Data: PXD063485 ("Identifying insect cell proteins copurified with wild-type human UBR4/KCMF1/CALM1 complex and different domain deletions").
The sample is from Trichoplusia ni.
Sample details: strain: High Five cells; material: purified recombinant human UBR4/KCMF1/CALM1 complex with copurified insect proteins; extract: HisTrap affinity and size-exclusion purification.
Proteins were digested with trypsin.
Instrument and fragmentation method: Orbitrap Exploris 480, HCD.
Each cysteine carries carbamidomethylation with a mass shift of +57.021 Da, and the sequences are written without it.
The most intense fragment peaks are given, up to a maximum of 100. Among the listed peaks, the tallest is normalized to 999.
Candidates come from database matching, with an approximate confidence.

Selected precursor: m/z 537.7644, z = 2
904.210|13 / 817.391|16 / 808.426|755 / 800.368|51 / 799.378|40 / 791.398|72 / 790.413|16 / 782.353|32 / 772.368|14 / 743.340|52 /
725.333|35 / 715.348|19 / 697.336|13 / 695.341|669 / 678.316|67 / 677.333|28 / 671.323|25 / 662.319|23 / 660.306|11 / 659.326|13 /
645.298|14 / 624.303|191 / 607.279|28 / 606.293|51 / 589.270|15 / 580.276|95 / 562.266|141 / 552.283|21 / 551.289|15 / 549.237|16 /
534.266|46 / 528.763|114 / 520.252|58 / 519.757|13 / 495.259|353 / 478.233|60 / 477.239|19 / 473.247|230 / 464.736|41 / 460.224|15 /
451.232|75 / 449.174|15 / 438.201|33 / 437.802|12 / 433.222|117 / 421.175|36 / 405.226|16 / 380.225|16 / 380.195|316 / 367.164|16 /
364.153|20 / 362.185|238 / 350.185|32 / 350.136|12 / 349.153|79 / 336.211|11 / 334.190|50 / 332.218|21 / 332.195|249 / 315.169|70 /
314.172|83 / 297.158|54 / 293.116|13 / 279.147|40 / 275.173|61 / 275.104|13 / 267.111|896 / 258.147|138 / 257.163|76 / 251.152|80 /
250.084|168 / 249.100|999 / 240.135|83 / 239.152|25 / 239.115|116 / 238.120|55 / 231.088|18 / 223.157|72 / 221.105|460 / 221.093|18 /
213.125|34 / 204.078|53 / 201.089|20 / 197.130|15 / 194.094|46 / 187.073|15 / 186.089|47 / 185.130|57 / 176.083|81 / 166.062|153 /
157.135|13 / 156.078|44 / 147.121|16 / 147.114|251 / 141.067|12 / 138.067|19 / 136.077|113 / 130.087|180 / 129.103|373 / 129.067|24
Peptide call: EHLAEYGQK
ID confidence: 99%
Alternative assignments: none
Share of listed intensity explained: 80% | Cleavages seen: 8 of 8 | Protein: Unconventional myosin-Va isoform X1 (LOC113499869, A0A7E5W6V9) | Species: Trichoplusia ni | Neutral mass: 1073.514 Da | Order taken from the database: none
Annotation:
m/z 129.103: y1-H2O
m/z 130.087: y1-NH3
m/z 136.077: Y immonium
m/z 147.114: y1
m/z 157.135: internal-LA-CO
m/z 185.130: internal-LA
m/z 186.089: internal-GQ
m/z 201.089: internal-AE
m/z 221.093: internal-YG
m/z 223.157: internal-HL-CO
m/z 239.115: a2
m/z 249.100: b2-H2O
m/z 251.152: internal-HL
m/z 257.163: y2-H2O
m/z 258.147: y2-NH3
m/z 267.111: b2
m/z 275.104: internal-EY-H2O
m/z 275.173: y2
m/z 293.116: internal-EY
m/z 314.172: internal-LAE
m/z 315.169: y3-NH3
m/z 332.195: y3
m/z 349.153: internal-YGQ
m/z 350.136: internal-EYG
m/z 362.185: b3-H2O
m/z 364.153: internal-AEY
m/z 380.195: b3
m/z 421.175: internal-AEYG
m/z 433.222: b4-H2O
m/z 451.232: b4
m/z 464.736: y8-NH3++
m/z 473.247: y8++
m/z 477.239: internal-LAEY
m/z 478.233: y4-NH3
m/z 495.259: y4
m/z 528.763: precursor-H2O++
m/z 552.283: a5
m/z 562.266: b5-H2O
m/z 580.276: b5
m/z 606.293: y5-H2O
m/z 607.279: y5-NH3
m/z 624.303: y5
m/z 677.333: y6-H2O
m/z 678.316: y6-NH3
m/z 695.341: y6
m/z 715.348: a6
m/z 725.333: b6-H2O
m/z 743.340: b6
m/z 772.368: a7
m/z 782.353: b7-H2O
m/z 790.413: y7-H2O
m/z 791.398: y7-NH3
m/z 800.368: b7
m/z 808.426: y7